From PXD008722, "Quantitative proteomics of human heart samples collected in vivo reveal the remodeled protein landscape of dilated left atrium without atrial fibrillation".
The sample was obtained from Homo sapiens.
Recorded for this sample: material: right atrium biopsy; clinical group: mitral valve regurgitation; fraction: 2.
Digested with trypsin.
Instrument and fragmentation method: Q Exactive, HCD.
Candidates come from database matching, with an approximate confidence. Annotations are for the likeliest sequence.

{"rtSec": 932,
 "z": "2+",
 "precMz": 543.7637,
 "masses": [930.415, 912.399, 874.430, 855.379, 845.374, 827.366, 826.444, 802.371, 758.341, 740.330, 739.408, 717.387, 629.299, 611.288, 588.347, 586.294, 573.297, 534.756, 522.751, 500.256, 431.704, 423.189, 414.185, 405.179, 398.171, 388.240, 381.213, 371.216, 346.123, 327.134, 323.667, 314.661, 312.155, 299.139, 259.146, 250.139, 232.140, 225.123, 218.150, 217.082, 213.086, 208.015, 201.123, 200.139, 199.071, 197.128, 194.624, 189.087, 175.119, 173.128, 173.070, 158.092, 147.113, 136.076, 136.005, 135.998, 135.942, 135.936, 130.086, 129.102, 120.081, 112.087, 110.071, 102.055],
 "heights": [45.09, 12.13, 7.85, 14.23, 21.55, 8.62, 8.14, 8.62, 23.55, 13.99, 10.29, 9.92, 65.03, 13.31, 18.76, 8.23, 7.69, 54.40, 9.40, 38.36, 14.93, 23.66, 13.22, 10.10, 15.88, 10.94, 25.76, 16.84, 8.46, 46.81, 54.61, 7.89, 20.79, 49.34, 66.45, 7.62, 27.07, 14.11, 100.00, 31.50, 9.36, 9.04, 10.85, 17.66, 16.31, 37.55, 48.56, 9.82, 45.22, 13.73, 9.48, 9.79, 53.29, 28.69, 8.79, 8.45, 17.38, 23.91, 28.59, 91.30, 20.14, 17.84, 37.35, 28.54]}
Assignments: {"y1": 175.119, "y2": 232.140, "y3": 388.240, "y4^2": 259.146, "y5^2": 323.667, "y7^2": 431.704, "b2": 225.123, "b3": 312.155, "b7": 855.379, "b8": 912.399, "y1-17": 158.092, "y3-17": 371.216, "y4-17": 500.256, "y4-18^2": 250.139, "y5-17": 629.299, "y5-18^2": 314.661, "y6-17": 758.341, "y7-17": 845.374, "b4-18": 423.189, "a2": 197.128, "precursor-18^2": 534.756, "internal-SEE": 346.123, "imm(E)": 102.055, "imm(R-17)": 112.087}
Best match: (pyro)-QLSEEERGR (prob. 0.99)
Modifications: cyclisation to pyroglutamate on the N-terminus
Monoisotopic mass: 1085.5102 Da
Share of listed intensity explained: 41%
Bond coverage: 7 of 8
From protein: ER membrane protein complex subunit 10 (EMC10, Q5UCC4)
Residues: 89-97
Neutral mass: 1085.513 Da